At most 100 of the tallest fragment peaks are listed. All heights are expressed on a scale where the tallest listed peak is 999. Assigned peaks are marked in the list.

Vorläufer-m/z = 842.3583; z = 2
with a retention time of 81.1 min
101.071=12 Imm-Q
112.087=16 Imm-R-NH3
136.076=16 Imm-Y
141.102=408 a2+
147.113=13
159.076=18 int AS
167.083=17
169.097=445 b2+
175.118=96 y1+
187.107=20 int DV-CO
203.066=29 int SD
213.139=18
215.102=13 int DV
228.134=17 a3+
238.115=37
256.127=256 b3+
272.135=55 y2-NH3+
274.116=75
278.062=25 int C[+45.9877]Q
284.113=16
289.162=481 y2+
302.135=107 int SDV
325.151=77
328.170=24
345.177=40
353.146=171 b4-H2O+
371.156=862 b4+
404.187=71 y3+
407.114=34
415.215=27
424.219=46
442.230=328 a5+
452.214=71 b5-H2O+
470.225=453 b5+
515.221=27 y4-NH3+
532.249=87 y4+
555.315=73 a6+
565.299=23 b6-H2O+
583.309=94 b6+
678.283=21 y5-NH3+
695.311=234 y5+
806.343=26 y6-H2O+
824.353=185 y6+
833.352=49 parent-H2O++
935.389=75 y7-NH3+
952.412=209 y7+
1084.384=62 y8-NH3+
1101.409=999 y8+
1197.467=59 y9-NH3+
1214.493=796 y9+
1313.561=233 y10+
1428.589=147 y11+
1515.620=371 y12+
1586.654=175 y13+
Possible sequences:
#1 PASDVIC[+45.9877]QEYQDNR: 0.99
Calculated monoisotopic mass: 1682.7029 Da | Matched intensity: 95% | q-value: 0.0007 | Taxon: Gallus gallus | Precursor neutral mass: 1682.702 Da

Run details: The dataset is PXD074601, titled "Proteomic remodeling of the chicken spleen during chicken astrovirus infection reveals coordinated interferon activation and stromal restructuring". The sample was obtained from Gallus gallus. Sample details: strain: specific-pathogen-free White Leghorn; material: spleen; time: 4 days post-infection. Digestion enzyme: trypsin. Analysis was carried out on Q Exactive.